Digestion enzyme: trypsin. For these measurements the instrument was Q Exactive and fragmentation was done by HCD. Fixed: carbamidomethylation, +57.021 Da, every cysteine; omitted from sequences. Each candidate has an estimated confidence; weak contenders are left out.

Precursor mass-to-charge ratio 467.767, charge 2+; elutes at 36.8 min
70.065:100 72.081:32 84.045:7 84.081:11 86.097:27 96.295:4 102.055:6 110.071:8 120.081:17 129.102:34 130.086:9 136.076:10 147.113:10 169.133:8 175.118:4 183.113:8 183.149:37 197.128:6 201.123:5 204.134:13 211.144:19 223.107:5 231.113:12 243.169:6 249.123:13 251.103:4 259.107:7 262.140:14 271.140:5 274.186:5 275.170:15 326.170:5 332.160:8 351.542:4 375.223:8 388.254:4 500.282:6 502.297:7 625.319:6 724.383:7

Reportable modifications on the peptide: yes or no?
None to report.

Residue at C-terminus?
K = lysine.

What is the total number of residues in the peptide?
A total of 8 residues.

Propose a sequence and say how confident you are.
PLVSYIDK [0.99]

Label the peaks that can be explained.
y1 +K 147.113, y2 +D 262.140, y3 +I 375.223, y5 +SY 625.319, y6 +V 724.383, b2 +PL 211.144, y1-H2O 129.102, y1-NH3 130.086, a2 183.149, int(SY-CO) 223.107, int(SY) 251.103, imm. P 70.065, imm. V 72.081, imm. K-NH3 84.081, imm. L/I 86.097, imm. Y 136.076

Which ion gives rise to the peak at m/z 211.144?
That peak, m/z 211.144, is b2: the first 2 residues (PL), charge 1+.

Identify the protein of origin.
Glucose-1-phosphatase (agp, P19926), residues 286 to 293.